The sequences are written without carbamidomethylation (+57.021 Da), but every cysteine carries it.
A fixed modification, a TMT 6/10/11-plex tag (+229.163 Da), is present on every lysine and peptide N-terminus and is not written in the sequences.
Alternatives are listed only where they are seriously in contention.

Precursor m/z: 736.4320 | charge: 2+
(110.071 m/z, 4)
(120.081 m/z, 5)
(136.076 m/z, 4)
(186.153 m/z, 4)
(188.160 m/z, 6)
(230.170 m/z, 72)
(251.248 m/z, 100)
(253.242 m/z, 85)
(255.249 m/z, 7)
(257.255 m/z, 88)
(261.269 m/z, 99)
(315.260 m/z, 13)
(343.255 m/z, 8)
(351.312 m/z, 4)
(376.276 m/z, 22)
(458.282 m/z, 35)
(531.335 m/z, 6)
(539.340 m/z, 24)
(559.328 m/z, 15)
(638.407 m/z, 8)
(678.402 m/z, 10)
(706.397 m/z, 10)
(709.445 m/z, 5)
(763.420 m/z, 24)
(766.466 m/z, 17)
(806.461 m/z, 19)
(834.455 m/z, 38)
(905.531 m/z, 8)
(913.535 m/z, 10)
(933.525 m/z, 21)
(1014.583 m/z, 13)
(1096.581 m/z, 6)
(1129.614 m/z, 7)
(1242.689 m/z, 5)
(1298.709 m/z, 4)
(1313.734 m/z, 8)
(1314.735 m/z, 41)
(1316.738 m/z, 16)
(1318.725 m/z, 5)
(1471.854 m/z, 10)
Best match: LDTFGAVYK
Certainty: firm, 99%
Close rivals: -
Chemical formula: C64[13C]8H112N12[15N]2O18 | Calculated monoisotopic mass: 1470.8488 Da | Mass error: +0.4 ppm | Explained intensity: 46% | From protein: 40S ribosomal protein S7 (MGAL_10B002301, A0A8B6BRR2) | Protein positions: 175-183
What each peak is: 120.08 -> imm. F; 136.08 -> imm. Y; 230.17 -> cleaved tag; 315.26 -> a1; 343.26 -> b1; 376.28 -> y1; 458.28 -> b2; 531.34 -> a3; 539.34 -> y2; 559.33 -> b3; 638.41 -> y3; 678.40 -> a4; 706.40 -> b4; 709.45 -> y4; 763.42 -> b5; 766.47 -> y5; 806.46 -> a6; 834.46 -> b6; 905.53 -> a7; 913.54 -> y6; 933.53 -> b7; 1014.58 -> y7; 1096.58 -> b8; 1129.61 -> y8; 1471.85 -> precursor

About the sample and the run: The sample was prepared from Mytilus galloprovincialis. Sample details: run type: fraction series; material: gills; mixed conditions: control, solvent control (acetone) and TDCPP 10 µg/L at 7 and 28 days; extract: high pH reversed-phase peptide fraction; fraction: fraction 6. For digestion, trypsin was used. Instrument: LTQ Orbitrap Elite.